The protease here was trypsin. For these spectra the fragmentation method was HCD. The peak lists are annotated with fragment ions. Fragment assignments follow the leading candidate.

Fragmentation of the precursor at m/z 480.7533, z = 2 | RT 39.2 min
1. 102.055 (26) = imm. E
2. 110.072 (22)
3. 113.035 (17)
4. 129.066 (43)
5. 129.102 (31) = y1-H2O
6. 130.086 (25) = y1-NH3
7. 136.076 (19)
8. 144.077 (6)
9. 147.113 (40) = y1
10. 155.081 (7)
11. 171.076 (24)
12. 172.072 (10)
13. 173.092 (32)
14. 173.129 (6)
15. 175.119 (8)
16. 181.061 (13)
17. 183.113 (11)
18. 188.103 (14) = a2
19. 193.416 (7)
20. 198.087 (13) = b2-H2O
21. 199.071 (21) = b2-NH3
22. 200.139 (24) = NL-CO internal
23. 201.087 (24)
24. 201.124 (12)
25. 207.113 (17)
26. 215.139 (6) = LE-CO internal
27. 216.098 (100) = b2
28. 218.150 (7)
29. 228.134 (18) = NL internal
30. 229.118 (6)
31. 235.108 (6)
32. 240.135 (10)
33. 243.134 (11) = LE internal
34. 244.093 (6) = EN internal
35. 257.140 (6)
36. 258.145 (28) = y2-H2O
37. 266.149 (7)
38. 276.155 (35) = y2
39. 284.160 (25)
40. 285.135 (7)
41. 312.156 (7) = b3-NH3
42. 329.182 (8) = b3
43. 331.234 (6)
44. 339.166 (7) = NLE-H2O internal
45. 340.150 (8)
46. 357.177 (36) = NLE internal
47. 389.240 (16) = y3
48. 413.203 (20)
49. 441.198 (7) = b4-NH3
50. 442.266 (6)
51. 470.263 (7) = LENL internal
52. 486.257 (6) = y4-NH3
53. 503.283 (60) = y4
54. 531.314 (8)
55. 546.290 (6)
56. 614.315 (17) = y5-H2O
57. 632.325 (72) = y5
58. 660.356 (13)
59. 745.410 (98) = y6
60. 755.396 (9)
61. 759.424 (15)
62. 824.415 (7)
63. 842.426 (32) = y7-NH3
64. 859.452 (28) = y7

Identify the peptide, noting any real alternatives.
TNLENLEK
Probability: 99%